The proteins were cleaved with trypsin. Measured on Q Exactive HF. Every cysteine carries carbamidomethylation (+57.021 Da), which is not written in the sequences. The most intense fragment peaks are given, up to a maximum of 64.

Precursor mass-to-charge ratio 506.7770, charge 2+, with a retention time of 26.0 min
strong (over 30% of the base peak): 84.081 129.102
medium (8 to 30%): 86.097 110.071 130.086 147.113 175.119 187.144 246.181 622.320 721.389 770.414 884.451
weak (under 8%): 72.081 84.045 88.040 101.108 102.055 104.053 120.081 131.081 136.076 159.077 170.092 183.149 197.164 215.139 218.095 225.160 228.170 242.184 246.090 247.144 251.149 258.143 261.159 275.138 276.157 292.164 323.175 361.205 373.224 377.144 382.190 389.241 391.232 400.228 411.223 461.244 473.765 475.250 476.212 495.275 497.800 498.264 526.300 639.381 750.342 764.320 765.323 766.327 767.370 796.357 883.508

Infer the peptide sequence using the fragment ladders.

With a charge of 2+, the precursor at m/z 506.7770 amounts to 1011.539 Da as a neutral molecule.

The y series is read from the C-terminus and starts from water plus a proton (19.018):
y1 147.113: +128.095 = K
y2 246.181: +99.068 = V
y3 361.205: +115.024 = D
y4 475.250: +114.045 = N
y5 622.320: +147.070 = F
y6 721.389: +99.069 = V
y7 884.451: +163.062 = Y
From the end of the y ladder to the whole peptide (MH+): 128.10 = K

For the b series, read from the N-terminus and start from a proton (1.007):
b2 292.164: +291.157 = possibly K + Y (order not shown)
b3 391.232: +99.068 = V
b? 767.370: +376.138 = a stretch of undetermined residues
Step from the last b ion to MH+ less water: 227.17 = possibly K + V (order not shown)

The peptide in the match is KYVFNDVK, at 1011.539 Da by calculation.

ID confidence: 99%
Matched peaks: y(1) +K 147.113 | y(2) +V 246.181 | y(3) +D 361.205 | y(4) +N 475.250 | y(5) +F 622.320 | y(6) +V 721.389 | y(7) +Y 884.451 | b(2) +KY 292.164 | b(3) +V 391.232 | b(6) +FND 767.370 | y(1)-H2O 129.102 | y(1)-NH3 130.086 | y(2)-H2O 228.170 | b(2)-NH3 275.138 | b(3)-H2O 373.224 | b(6)-NH3 750.342 | a(1) 101.108 | p-NH3++ 498.264 | internal FND 377.144 | internal VFND 476.212 | imm(V) 72.081 | imm(K-NH3) 84.081 | imm(D) 88.040 | imm(F) 120.081 | imm(Y) 136.076